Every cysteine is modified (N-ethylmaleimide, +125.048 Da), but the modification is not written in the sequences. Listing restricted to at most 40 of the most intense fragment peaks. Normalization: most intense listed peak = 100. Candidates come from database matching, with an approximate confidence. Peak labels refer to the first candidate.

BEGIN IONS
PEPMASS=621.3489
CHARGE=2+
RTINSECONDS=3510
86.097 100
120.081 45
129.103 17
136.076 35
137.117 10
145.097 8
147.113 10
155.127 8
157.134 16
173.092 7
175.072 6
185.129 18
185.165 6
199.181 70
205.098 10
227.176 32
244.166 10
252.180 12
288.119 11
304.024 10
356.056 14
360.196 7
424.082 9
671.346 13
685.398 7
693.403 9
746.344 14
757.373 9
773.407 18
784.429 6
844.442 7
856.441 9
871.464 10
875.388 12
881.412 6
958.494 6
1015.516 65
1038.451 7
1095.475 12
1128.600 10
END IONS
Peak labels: imm(L/I) (86.10); a2 (199.18); y10 (1015.52); b2 (227.18); y6 (671.35); y1-H2O (137.12); y8 (871.46); y11 (1128.60); y1 (155.13); y9 (958.49); y7 (784.43); internal SS (175.07)
Suggested sequence: ILGSSLSENSVK[Label:13C(6)15N(2)] [0.99]
Formula: C46[13C]6H92N12[15N]2O20
Monoisotopic mass: 1240.6754 Da
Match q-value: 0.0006
From protein: Protein spartin (spartin, Q9VN45)
Protein's organism: Drosophila melanogaster
Precursor neutral mass: 1240.683 Da
Residues the ladder does not order: S7-V11

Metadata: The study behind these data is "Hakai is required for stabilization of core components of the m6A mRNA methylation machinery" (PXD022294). organism=Drosophila melanogaster. Conditions of this sample: strain: S2R+; material: cells; silac mix: Hakai knockdown (heavy) vs lacZ control knockdown (light), forward. Protein digestion was performed with trypsin. Mass spectrometer Q Exactive Plus, fragmentation HCD.